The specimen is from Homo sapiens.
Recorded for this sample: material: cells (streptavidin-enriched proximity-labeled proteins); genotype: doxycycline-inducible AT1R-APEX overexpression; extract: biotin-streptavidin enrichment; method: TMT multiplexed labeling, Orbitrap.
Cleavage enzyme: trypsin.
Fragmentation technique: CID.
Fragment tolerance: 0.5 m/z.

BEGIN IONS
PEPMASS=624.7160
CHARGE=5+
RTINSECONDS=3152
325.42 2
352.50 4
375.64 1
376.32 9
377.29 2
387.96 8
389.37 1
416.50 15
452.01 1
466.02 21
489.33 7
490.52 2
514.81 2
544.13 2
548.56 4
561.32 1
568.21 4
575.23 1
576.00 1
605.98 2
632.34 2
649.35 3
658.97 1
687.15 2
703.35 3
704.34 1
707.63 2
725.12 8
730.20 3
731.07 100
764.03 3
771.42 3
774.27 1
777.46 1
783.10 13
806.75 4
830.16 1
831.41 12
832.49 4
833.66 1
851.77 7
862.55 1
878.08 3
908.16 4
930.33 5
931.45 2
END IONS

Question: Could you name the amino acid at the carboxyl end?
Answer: Lysine (K).

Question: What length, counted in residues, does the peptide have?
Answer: The peptide has 25 residues.

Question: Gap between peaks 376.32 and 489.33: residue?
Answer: That is a gap of 113.01, so it matches leucine or isoleucine (L/I) (residue mass 113.08).

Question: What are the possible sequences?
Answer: (tmt)-SIMAAAGVPVVEGYHGEDQSDQC(cam)LK(tmt)
Probability: 0.99

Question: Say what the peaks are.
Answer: [(376.32, "y1"), (377.29, "y1 13C"), (387.96, "b6++"), (416.50, "b7++"), (466.02, "b8++"), (489.33, "y2"), (490.52, "y2 13C"), (649.35, "y3"), (703.35, "b5"), (704.34, "b5 13C"), (731.07, "y17+++"), (783.10, "y19+++"), (831.41, "b7"), (832.49, "b7 13C")]

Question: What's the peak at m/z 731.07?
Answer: What appears at m/z 731.07 is y17+++, namely the last 17 residues (PVVEGYHGEDQSDQCLK), charge 3+.

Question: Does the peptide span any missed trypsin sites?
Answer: None present.

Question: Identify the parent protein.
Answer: Methylcrotonoyl-CoA carboxylase subunit alpha, mitochondrial (MCCC1, Q96RQ3), residues 168 to 192.